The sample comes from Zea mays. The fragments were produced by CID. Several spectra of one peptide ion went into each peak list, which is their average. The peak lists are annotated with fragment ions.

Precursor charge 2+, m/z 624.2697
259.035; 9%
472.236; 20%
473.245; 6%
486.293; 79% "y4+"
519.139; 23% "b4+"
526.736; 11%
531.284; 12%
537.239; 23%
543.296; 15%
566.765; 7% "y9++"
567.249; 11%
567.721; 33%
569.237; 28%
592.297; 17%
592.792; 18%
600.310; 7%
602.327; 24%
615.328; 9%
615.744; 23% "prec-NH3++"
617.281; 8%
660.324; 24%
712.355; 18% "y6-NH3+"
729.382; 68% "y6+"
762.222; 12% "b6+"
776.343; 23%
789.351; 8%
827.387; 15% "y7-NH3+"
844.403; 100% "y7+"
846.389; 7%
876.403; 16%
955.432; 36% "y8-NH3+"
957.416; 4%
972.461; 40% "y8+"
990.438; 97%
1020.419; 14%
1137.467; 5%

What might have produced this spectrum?
DC[+57.0215]QDQDPTIR (prob. 0.99)

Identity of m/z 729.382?
m/z 729.382 is assigned as y6+, that is, the last 6 residues (QDPTIR), charge 1+.

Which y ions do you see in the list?
y4, y6, y7, y8 and y9.